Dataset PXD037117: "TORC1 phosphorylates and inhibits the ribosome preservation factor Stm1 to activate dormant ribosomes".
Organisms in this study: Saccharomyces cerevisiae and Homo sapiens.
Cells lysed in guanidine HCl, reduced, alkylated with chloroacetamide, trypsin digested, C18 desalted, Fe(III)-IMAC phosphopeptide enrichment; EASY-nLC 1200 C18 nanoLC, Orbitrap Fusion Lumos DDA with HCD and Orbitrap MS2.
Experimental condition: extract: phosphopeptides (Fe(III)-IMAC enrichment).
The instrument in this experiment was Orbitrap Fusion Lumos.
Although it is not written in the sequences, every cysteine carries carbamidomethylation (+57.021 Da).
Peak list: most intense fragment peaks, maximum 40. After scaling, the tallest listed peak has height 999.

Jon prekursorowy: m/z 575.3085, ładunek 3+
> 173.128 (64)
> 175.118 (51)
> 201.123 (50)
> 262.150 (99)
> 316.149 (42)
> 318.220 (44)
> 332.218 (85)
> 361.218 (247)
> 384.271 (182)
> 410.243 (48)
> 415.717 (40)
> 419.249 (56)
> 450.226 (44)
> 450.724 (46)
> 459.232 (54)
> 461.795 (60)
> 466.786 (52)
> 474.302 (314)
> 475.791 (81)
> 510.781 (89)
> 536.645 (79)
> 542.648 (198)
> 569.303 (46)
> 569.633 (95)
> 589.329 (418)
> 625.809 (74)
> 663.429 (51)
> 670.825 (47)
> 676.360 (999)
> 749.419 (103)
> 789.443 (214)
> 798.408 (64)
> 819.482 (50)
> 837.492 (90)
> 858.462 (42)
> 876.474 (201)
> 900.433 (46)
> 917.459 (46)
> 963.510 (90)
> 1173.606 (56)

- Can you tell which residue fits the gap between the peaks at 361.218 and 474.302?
  The match is leucine or isoleucine (L/I): gap 113.084, residue mass 113.084.

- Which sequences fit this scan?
  KVRPS(ph)LSSLSDLVSR
Confidence in the match: 0.98
Other contenders: none

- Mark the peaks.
  173.128  int. LS-CO
175.118  y1
201.123  int. LS
262.150  y2
316.149  b5-NH3++
332.218  b6-H3PO4++
361.218  y3
384.271  b3
415.717  b7-H2O++
419.249  b8-H3PO4++
459.232  b8-H2O++
474.302  y4
475.791  b9-H3PO4++
542.648  precursor-H3PO4+++
569.303  precursor-H2O+++
569.633  precursor-NH3+++
589.329  y5
625.809  b11++
663.429  b6-H3PO4
670.825  y12++
676.360  y6
749.419  y14-H3PO4++
789.443  y7
798.408  y14++
837.492  b8-H3PO4
858.462  y8-H2O
876.474  y8
917.459  b8-H2O
963.510  y9

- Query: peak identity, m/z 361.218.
  The signal at m/z 361.218 is annotated y3: the last 3 residues (VSR), charge 1+.

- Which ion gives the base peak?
  m/z 676.360 represents y6, namely the last 6 residues (SDLVSR), charge 1+.

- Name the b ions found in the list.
  b3 and b11.